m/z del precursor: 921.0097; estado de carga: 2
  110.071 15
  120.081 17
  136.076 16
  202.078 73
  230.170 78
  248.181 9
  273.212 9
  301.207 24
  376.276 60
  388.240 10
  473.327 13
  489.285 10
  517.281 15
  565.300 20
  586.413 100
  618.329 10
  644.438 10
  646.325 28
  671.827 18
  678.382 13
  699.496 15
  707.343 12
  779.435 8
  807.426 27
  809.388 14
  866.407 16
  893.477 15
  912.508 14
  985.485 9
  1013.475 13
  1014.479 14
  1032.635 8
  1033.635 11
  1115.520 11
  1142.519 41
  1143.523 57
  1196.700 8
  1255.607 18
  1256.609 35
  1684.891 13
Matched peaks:
y1: 376.276
y3: 586.413
y4: 699.496
y7: 1032.635
b1: 301.207
b2: 388.240
b3: 517.281
b4: 646.325
b5: 809.388
b6: 866.407
b7: 1013.475
b8: 1142.519
b9: 1255.607
a1: 273.212
a3: 489.285
a4: 618.329
a7: 985.485
imm F: 120.081
imm Y: 136.076
intact tag: 230.170
b7 iso1: 1014.479
b8 iso1: 1143.523
Candidate peptides:
1. [TMT6plex]-ASEEYGFEIPLK[TMT6plex], probability 99%
PTMs: a TMT 6/10/11-plex tag on the N-terminus and a TMT 6/10/11-plex tag on K12 | Chemical formula: C80[13C]8H135N15[15N]2O25 | Explained intensity: 64% | Cleavages seen: 10 of 11 | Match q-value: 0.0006 | Protein match: 6-phosphogluconate dehydrogenase, decarboxylating (gndA, A0A411DHH8) | Residues: 344-355 | Neutral mass: 1840.005 Da | Residues the ladder does not order: P10-L11

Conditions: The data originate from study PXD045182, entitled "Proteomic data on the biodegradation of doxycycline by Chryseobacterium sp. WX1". Organism of origin: Chryseobacterium sp. P567. The sample: strain: WX1; material: cells; time: 24 h; medium: doxycycline degradation medium. Digest: trypsin. Fragmentation was carried out by HCD, with Orbitrap Exploris 480 as the instrument.